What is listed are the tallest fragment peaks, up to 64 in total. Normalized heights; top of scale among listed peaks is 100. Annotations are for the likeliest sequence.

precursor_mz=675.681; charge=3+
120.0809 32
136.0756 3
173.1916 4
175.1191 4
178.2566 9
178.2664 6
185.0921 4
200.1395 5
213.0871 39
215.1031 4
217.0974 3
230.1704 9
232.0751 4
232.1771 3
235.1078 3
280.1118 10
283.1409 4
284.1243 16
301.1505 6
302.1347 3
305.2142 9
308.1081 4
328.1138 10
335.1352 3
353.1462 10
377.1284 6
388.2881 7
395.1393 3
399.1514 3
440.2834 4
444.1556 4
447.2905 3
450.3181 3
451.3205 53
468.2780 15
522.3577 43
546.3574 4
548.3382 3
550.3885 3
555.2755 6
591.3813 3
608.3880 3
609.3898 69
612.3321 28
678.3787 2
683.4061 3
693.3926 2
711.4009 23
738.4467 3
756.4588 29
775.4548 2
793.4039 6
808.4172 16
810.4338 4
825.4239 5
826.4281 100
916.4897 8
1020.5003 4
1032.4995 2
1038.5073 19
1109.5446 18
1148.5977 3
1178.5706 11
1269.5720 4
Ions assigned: no ion series assigned
Suggested sequence: none found
Measured neutral mass: 2024.021 Da

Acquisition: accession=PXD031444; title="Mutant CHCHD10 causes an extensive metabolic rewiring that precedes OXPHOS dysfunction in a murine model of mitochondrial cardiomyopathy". Taxon: Mus musculus. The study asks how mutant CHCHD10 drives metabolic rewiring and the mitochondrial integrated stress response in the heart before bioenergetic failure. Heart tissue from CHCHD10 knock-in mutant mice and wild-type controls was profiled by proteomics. Sample details: material: heart. Digestion protease: trypsin. How were the spectra acquired? On Orbitrap Fusion Lumos, using HCD.